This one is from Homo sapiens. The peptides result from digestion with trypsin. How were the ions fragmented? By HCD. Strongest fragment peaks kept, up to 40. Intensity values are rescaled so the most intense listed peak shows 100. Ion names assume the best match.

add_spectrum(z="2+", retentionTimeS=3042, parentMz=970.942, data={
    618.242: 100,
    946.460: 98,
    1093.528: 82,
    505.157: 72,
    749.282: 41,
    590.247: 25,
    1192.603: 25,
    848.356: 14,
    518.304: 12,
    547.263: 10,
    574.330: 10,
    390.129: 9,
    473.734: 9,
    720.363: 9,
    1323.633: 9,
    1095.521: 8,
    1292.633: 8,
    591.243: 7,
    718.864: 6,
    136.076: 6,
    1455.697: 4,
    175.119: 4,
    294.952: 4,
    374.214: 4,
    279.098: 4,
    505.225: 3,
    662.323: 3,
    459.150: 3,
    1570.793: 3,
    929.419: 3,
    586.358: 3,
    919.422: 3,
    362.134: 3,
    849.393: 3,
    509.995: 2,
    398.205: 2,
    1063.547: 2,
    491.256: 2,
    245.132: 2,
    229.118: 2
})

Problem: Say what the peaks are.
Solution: {"y(1) +R": 175.119, "y(4) +SQK": 518.304, "y(6) +SD": 720.363, "y(8) +PE": 946.460, "y(8)^2": 473.734, "y(9) +F": 1093.528, "y(9)^2": 547.263, "y(10) +V": 1192.603, "y(11) +M": 1323.633, "y(11)^2": 662.323, "y(12)^2 +L": 718.864, "b(3) +[Gln->pyro-Glu]-QDY": 390.129, "b(4) +D": 505.157, "b(5) +L": 618.242, "b(6) +M": 749.282, "b(7) +V": 848.356, "a(3)": 362.134, "a(5)": 590.247, "DL internal": 229.118, "LM internal": 245.132, "DY internal": 279.098, "Y immonium": 136.076}

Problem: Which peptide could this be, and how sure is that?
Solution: [Gln->pyro-Glu]-QDYDLMVFPESDSQKR
How sure: 0.99
Other possibilities: -

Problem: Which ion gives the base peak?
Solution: Peak at m/z 618.242, assigned b(5): the first 5 residues (QDYDL), charge 1+.

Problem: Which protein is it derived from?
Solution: Phosphatidylinositol 4-phosphate 3-kinase C2 domain-containing subunit alpha (PIK3C2A, O00443), residues 71 to 86.

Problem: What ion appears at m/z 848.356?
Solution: The identity of the m/z 848.356 peak is b(7): the first 7 residues (QDYDLMV), charge 1+.